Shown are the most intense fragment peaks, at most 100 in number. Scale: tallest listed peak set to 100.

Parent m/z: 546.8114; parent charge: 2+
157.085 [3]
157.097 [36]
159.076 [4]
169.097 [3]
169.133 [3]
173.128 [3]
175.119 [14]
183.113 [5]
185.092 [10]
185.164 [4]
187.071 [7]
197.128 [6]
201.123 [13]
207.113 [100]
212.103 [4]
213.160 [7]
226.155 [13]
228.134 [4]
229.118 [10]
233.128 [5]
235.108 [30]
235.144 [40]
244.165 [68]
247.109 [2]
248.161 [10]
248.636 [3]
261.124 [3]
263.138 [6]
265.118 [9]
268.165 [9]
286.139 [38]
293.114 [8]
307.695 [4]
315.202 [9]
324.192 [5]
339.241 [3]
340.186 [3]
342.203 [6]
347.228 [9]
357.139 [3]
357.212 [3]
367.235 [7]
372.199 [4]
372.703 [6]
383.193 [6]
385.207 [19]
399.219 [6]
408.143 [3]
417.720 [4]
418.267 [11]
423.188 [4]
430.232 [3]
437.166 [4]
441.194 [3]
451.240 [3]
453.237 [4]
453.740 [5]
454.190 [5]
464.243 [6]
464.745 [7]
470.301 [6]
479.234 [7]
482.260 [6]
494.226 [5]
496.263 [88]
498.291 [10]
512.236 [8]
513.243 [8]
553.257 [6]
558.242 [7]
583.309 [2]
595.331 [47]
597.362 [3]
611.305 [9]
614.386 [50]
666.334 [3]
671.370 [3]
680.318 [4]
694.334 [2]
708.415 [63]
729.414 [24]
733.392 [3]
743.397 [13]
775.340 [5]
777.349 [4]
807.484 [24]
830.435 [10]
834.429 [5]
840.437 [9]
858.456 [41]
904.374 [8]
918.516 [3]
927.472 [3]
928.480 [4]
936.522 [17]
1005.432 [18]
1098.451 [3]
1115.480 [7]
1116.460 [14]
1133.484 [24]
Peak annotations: y1 +R = 175.12, y4 +PSH = 496.26, y5 +V = 595.33, y6 +L = 708.42, y7 +V = 807.48, y8 +E = 936.52, b2 +GV = 157.10, b3 +E = 286.14, b4 +V = 385.21, b5 +L = 498.29, b6 +V = 597.36, y4-17 = 479.23, a4 = 357.21, a5 = 470.30, EVL-18 internal = 324.19, EVL internal = 342.20
Peptide matches: {"GVEVLVPSHR": 0.99}
Modifications: none
Monoisotopic mass: 1091.6087 Da
Precursor mass error: -0.5 ppm
Explained intensity: 32%
Bonds covered: 6 of 9
Protein's organism: Aquifex aeolicus
Observed mass: 1091.608 Da
Specificity: one end was not made by the enzyme

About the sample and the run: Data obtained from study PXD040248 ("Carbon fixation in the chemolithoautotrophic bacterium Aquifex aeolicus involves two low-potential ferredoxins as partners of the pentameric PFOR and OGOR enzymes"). The sample was obtained from Aquifex aeolicus. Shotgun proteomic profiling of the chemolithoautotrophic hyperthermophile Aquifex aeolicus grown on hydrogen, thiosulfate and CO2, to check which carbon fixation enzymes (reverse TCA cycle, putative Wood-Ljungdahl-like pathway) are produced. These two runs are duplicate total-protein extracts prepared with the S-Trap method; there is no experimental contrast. Recorded for this sample: strain: VF5; material: cells; medium: SME mineral medium with thiosulfate under H2/CO2; time: late exponential phase; extract: total protein extract (5% SDS), S-Trap digestion. Proteolysis: trypsin. Fragmentation by HCD; spectra measured on Q Exactive.